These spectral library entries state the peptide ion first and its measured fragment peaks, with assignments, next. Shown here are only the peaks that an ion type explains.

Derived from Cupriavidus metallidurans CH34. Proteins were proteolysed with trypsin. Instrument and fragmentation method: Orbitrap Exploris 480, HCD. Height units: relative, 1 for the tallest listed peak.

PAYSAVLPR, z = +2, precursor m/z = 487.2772
136.075,0.33 <Y immonium>
141.102,1.00 <a2>
169.097,0.95 <b2>
175.119,0.07 <y1>
255.145,0.32 <y2-NH3>
258.145,0.09 <int(SAV)>
272.172,0.16 <y2>
332.161,0.07 <b3>
368.227,0.07 <y3-NH3>
385.255,0.12 <y3>
421.208,0.04 <int(YSAV)>
484.323,0.16 <y4>
555.364,0.29 <y5>
642.393,0.72 <y6>
805.456,0.89 <y7>
876.492,0.74 <y8>
Confidence: confident